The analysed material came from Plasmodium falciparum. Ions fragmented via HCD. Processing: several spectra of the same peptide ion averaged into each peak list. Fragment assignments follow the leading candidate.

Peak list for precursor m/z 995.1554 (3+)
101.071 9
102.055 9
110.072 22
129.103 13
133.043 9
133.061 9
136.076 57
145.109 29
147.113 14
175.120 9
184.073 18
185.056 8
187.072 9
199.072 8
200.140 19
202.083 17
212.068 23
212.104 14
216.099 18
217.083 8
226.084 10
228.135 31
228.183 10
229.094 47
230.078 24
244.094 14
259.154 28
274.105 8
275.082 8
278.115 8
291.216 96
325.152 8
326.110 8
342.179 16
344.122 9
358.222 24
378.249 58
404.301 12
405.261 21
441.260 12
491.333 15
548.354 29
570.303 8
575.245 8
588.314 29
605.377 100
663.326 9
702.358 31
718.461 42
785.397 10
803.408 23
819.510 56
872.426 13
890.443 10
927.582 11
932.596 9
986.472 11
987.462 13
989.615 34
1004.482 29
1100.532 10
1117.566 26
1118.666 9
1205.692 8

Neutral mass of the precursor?
In daltons, 2982.444, from (m/z − 1.00728) × 3.

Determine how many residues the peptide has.
Length: 26 residues.

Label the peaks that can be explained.
291.216: y1 +K[+144.1021], 378.249: y2 +S, 491.333: y3 +L, 548.354: y4 +G, 605.377: y5 +G, 718.461: y6 +L, 819.510: y7 +T, 932.596: y8 +L, 989.615: y9 +G, 1118.666: y10 +E, 1205.692: y11 +S, 259.154: b1 +[+144.1021]-N, 358.222: b2 +V, 588.314: b4 +TE, 702.358: b5 +N, 803.408: b6 +T, 890.443: b7 +S, 1004.482: b8 +N, 1117.566: b9 +L, 441.260: b3-H2O, 570.303: b4-H2O, 785.397: b6-H2O, 872.426: b7-H2O, 986.472: b8-H2O, 987.462: b8-NH3, 1100.532: b9-NH3, 184.073: SN-H2O internal, 187.072: EG internal, 199.072: DT-H2O internal, 200.140: NL-CO internal, 202.083: SN internal, 216.099: NT internal, 217.083: DT internal, 226.084: EN-H2O internal, 228.135: NL internal, 229.094: NN internal, 244.094: EN internal, 274.105: GDT internal, 275.082: C[+57.0215]N internal, 102.055: immonium E, 133.043: immonium C(cam), 145.109: tag ion

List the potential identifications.
[+144.1021]-NVTENTSNLGDTC[+57.0215]NNSEGLTLGGLSK[+144.1021]
Confidence: 0.99

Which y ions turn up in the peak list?
y1, y2, y3, y4, y5, y6, y7, y8, y9, y10 and y11.

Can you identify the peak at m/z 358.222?
Ion b2 is the peak at m/z 358.222: the first 2 residues (NV), charge 1+.

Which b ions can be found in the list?
b1, b2, b4, b5, b6, b7, b8 and b9.